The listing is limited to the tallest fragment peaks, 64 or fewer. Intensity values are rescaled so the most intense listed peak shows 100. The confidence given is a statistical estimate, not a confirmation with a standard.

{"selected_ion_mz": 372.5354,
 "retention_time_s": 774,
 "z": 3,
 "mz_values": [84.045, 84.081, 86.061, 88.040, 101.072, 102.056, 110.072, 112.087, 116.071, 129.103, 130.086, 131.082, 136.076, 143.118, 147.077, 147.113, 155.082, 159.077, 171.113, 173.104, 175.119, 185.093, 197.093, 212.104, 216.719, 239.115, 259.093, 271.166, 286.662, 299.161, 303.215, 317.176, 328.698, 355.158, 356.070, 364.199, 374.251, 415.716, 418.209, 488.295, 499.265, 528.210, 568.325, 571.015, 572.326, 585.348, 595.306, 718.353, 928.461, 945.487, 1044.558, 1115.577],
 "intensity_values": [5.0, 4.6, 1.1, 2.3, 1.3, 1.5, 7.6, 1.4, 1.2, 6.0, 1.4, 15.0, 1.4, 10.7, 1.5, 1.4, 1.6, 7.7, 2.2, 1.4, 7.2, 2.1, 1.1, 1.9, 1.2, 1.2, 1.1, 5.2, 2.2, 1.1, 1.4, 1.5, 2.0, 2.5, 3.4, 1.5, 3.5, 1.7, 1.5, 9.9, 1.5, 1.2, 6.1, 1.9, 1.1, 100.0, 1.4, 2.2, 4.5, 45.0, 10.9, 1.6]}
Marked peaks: y1 +R 175.119; y3 +NE 418.209; y6 +TAQ 718.353; y8 +AR 945.487; y9 +V 1044.558; b2 +AV 171.113; y8-17 928.461; a2 143.118; immonium E-18 84.045; immonium Q 101.072; immonium E 102.056; immonium R-17 112.087
ID: AVARTAQNER 90%
PTMs: none | Calculated monoisotopic mass: 1114.5843 Da | Error: +0.0 ppm | Intensity explained: 30% | Bonds covered: 5 of 9 | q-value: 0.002 | Source protein: Kinesin-like protein KIFC1 (KIFC1, Q9BW19) | Neutral mass: 1114.584 Da | Residues the ladder does not order: A3-R4, T5-Q7, N8-E9

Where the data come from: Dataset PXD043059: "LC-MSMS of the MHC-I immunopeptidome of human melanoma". Sample origin: Homo sapiens. Digestion protocol: none (no protease). Tandem mass spectra were obtained on orbitrap.